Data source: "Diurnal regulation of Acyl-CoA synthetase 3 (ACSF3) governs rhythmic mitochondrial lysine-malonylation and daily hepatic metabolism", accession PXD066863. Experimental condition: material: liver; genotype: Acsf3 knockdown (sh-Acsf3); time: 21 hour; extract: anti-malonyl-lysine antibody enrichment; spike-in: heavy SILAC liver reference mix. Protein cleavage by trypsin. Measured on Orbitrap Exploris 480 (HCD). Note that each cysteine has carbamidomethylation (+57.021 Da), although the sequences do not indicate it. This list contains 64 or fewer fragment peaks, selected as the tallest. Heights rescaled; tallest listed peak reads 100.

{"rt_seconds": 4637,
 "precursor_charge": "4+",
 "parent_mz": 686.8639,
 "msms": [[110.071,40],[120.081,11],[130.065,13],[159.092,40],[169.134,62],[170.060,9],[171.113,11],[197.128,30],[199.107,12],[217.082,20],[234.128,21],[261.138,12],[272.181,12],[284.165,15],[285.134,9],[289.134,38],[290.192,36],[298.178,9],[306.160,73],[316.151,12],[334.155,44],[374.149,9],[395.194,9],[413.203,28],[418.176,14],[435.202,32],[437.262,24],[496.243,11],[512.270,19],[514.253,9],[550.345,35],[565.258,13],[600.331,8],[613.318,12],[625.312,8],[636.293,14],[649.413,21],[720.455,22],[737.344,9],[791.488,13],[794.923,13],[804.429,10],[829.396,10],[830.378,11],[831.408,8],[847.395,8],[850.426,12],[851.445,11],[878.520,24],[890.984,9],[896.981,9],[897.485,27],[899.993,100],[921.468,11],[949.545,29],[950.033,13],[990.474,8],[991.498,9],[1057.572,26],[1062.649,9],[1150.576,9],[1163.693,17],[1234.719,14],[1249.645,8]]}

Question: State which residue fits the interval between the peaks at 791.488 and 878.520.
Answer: Gap of 87.032 observed, consistent with residue mass 87.032 for serine (S).

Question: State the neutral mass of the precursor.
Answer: By the relation M = (m/z − 1.00728) × 4, M is 2743.426 Da.

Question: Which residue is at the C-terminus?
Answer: That is lysine (K).

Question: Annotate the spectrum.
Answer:
290.192,y2 +HK[Label:13C(6)]
437.262,y3 +F
550.345,y4 +L
649.413,y5 +V
720.455,y6 +A
791.488,y7 +A
878.520,y8 +S
949.545,y9 +A
1062.649,y10 +L
1163.693,y11 +T
1234.719,y12 +A
794.923,y15 2+ +CGH
899.993,y17 2+ +PL
600.331,y17 3+
1057.572,y20 2+ +SEV
804.429,y23 3+ +TPV
334.155,b2 +WF
435.202,b3 +T
847.395,b7
272.181,y2-H2O
890.984,y17-H2O 2+
514.253,b4-H2O
613.318,b5-H2O
829.396,b7-H2O
306.160,a2
169.134,PV-CO internal
171.113,AV internal
197.128,PV internal
199.107,TP internal
217.082,SE internal
285.134,FH internal
298.178,TPV internal
316.151,VSE internal
413.203,PVSE internal
512.270,PVSEV internal
565.258,PLCGH internal
636.293,PLCGHA internal
110.071,H immonium
120.081,F immonium
159.092,W immonium

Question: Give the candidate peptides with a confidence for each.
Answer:
1) WFTPVSEVPLCGHATLASAAVLFHK[Label:13C(6)]	0.99

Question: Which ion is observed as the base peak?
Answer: The signal at m/z 899.993 is annotated y17 2+: the last 17 residues (PLCGHATLASAAVLFHK), charge 2+.

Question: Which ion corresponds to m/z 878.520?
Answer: The annotation at m/z 878.520 is y8, which stands for the last 8 residues (SAAVLFHK), charge 1+.

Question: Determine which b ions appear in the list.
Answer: b2, b3 and b7.